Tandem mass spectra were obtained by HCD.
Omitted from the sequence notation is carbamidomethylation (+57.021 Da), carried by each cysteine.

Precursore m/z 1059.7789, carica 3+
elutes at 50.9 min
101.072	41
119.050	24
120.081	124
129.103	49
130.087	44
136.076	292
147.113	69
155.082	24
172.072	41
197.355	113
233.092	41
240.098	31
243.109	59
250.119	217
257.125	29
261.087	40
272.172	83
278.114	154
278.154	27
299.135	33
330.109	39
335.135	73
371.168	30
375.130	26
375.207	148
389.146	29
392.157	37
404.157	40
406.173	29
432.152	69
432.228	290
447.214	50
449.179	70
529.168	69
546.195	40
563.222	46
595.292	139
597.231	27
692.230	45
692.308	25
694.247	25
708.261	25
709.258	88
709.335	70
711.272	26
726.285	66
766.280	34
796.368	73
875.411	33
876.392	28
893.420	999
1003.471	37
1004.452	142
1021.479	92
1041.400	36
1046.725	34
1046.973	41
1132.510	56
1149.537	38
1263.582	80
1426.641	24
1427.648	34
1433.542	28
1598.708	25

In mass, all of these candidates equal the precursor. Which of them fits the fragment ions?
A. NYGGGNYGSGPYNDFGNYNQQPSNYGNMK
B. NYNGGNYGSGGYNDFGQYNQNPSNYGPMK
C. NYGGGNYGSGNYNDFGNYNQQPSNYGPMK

C, NYGGGNYGSGNYNDFGNYNQQPSNYGPMK.

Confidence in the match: 99%
Peak identities:
mz,ion
101.07,immonium Q
120.08,immonium F
129.10,y1-H2O
130.09,y1-NH3
136.08,immonium Y
147.11,y1
155.08,internal-GP
172.07,internal-GN
243.11,internal-NQ
250.12,a2
257.13,internal-QQ
261.09,b2-NH3
278.11,b2
278.15,y2
299.14,internal-PSN
335.14,b3
371.17,internal-NQQ
375.13,b4-NH3
375.21,y3
392.16,b4
406.17,internal-YNQ
432.15,b5-NH3
432.23,y4
447.21,y8++
449.18,b5
546.20,b6-NH3
563.22,b6
595.29,y5
692.31,y6-NH3
709.26,b7-NH3
709.34,y6
726.29,b7
766.28,b8-NH3
796.37,y7
875.41,y8-H2O
876.39,y8-NH3
893.42,y8
1003.47,y9-H2O
1004.45,y9-NH3
1021.48,y9
1041.40,b11
1132.51,y10-NH3
1149.54,y10
1263.58,y11
1426.64,y12
1427.65,y12 isotope
1433.54,b14